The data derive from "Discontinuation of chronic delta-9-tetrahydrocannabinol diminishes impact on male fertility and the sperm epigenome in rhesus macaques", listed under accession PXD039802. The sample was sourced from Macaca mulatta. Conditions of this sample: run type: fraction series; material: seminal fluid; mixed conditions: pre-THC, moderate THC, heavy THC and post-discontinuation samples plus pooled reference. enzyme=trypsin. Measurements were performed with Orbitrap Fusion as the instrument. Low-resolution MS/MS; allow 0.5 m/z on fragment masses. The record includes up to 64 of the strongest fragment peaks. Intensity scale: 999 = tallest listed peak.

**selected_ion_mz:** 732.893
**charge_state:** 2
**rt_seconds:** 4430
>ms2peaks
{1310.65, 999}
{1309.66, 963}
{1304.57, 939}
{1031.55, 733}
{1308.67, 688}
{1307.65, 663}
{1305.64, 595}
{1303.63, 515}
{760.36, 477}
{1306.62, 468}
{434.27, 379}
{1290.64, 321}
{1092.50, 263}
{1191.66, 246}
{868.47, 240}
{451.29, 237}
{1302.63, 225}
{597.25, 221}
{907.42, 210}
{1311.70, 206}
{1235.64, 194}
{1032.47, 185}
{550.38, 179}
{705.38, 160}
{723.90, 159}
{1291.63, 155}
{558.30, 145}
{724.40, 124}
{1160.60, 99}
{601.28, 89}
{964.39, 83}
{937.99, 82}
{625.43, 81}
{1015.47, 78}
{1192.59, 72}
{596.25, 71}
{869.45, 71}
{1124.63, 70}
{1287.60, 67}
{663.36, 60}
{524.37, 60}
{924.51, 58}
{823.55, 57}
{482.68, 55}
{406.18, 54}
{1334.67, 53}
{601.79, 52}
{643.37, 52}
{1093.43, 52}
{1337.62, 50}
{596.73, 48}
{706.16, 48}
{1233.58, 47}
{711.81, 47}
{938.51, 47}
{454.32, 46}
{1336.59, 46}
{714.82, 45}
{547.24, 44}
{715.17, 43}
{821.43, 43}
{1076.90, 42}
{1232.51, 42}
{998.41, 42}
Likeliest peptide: [TMTpro]-EYYFGQVVR
Conf.: confident, 99%
Modified residues: a TMTpro tag on the N-terminus | Elemental formula: C63[13C]7H102N14[15N]2O18 | Monoisotopic mass: 1463.7734 Da | Matched intensity: 33% | Bond coverage: 8 of 8 | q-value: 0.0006 | Precursor neutral mass: 1463.771 Da
Fragment ions:
mz,ion
1031.55,y8
760.36,b3
434.27,b1
1290.64,b8
1092.50,b6
1191.66,b7
868.47,y7
597.25,b2
907.42,b4
1032.47,y8 M+1
705.38,y6
723.90,parent-H2O++
1291.63,b8 M+1
558.30,y5
964.39,b5
1192.59,b7 M+1
869.45,y7 M+1
406.18,a1
1093.43,b6 M+1